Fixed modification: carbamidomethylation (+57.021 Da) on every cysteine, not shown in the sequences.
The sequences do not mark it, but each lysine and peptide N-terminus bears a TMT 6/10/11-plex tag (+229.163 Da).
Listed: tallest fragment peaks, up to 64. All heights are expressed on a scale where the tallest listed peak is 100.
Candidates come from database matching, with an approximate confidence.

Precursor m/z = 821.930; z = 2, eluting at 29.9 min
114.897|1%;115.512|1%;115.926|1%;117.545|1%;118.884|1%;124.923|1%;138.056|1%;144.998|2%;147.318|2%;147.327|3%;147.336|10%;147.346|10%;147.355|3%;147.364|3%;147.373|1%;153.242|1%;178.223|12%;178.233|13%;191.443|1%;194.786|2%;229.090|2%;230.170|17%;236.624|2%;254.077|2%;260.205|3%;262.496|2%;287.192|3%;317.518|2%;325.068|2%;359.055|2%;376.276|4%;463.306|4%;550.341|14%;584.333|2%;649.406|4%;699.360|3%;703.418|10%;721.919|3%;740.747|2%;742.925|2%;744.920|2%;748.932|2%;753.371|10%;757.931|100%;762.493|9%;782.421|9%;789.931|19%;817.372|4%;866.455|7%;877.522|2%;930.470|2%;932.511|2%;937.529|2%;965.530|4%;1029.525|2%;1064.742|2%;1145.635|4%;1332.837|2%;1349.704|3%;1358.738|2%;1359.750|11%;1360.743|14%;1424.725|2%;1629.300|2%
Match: GM(+15.99)GGAM(+15.99)DLVSSK, fairly confident
Modified residues: oxidation on M2 and oxidation on M6
Theoretical neutral mass: 1641.8472 Da
Bond coverage: 7 of 11
Residues the ladder does not order: M2-M6
Fragment ions:
114.897|1% = ?;115.512|1% = ?;115.926|1% = ?;117.545|1% = ?;118.884|1% = ?;124.923|1% = ?;138.056|1% = ?;144.998|2% = ?;147.318|2% = ?;147.327|3% = ?;147.336|10% = ?;147.346|10% = ?;147.355|3% = ?;147.364|3% = ?;147.373|1% = ?;153.242|1% = ?;178.223|12% = ?;178.233|13% = ?;191.443|1% = ?;194.786|2% = ?;229.090|2% = ?;230.170|17% = tag ion;236.624|2% = ?;254.077|2% = ?;260.205|3% = ?;262.496|2% = ?;287.192|3% = b1;317.518|2% = ?;325.068|2% = ?;359.055|2% = ?;376.276|4% = y1;463.306|4% = y2;550.341|14% = y3;584.333|2% = ?;649.406|4% = y4;699.360|3% = ?;703.418|10% = ?;721.919|3% = ?;740.747|2% = ?;742.925|2% = ?;744.920|2% = ?;748.932|2% = ?;753.371|10% = ?;757.931|100% = ?;762.493|9% = y5;782.421|9% = ?;789.931|19% = precursor-CH4SO^2;817.372|4% = b7-CH4SO;866.455|7% = ?;877.522|2% = y6;930.470|2% = ?;932.511|2% = ?;937.529|2% = ?;965.530|4% = ?;1029.525|2% = b9-CH4SO;1064.742|2% = ?;1145.635|4% = y10-CH4SO;1332.837|2% = ?;1349.704|3% = ?;1358.738|2% = ?;1359.750|11% = ?;1360.743|14% = ?;1424.725|2% = ?;1629.300|2% = ?

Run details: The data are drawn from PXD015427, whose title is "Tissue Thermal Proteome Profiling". Sample organism: Rattus norvegicus. Proteins were cut into peptides with trypsin. The spectra come from Q Exactive, and fragmentation was by HCD.